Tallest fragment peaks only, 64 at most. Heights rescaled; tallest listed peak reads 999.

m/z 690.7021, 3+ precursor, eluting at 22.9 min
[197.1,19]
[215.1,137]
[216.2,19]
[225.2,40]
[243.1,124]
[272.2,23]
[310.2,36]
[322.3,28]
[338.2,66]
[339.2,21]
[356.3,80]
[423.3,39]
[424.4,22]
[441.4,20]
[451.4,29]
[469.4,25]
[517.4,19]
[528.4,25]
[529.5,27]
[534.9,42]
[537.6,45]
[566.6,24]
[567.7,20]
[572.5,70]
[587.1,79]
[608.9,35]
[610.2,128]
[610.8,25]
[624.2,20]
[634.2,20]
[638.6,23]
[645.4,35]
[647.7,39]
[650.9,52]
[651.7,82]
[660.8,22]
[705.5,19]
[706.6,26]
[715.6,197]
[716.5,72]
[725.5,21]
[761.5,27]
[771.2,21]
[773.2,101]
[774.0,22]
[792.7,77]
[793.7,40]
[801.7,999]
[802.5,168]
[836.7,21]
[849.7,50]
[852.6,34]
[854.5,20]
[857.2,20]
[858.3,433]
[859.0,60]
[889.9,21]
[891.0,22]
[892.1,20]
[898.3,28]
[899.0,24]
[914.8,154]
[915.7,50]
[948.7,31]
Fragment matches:
- 634.2: y5+
- 650.9: y12++
- 715.6: y13++
- 773.2: y14++
- 801.7: y15++
- 858.3: y16++
- 914.8: y17++
- 610.2: y17+++
- 243.1: b2+
- 356.3: b3+
- 469.4: b4+
- 225.2: b2-H2O+
- 338.2: b3-H2O+
- 215.1: a2+
Suggested sequence: ELLIGN(deam)EKVSSGHATTTRR
Match probability: 95%
Other possibilities: none close
Theoretical neutral mass: 2069.0865 Da
Share of listed intensity explained: 59%
Precursor neutral mass: 2069.084 Da
Residues the ladder does not order: E1-L2, K8-A14, T15-R19

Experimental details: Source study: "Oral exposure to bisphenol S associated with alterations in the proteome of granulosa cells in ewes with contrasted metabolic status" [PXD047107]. The sample analysed here came from Ovis aries. Sample conditions: strain: Ile-de-France; material: granulosa cells from preovulatory follicles; fraction: gel band 1. Enzyme used for proteolysis: trypsin. The mass spectrometer was LTQ Orbitrap Velos. MS2 resolution: low (0.5 m/z tolerance).